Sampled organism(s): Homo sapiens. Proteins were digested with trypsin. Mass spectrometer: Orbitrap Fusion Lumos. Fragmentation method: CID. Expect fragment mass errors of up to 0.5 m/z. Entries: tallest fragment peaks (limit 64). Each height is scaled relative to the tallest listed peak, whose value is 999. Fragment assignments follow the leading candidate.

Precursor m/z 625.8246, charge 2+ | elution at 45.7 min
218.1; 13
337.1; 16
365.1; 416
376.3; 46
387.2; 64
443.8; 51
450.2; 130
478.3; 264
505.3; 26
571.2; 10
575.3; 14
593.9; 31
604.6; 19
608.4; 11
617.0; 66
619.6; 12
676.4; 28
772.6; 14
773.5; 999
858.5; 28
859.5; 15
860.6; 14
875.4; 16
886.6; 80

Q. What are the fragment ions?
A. 376.3 (y1); 505.3 (y2); 676.4 (y4); 773.5 (y5); 387.2 (y5++); 886.6 (y6); 443.8 (y6++); 218.1 (b2); 365.1 (b3); 478.3 (b4); 575.3 (b5); 875.4 (b8); 858.5 (b8-NH3); 337.1 (a3); 450.2 (a4); 617.0 (prec-H2O++); 859.5 (b8-NH3 13C)

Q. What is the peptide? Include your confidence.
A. C(+57.02)GFLPGNEK(+229.16) (very strong)

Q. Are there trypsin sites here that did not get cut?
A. Zero.

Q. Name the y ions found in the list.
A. y1, y2, y4, y5 and y6.

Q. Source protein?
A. Proteasome activator complex subunit 2 (PSME2, Q9UL46), residues 91 to 99.

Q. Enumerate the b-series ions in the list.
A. b2, b3, b4, b5 and b8.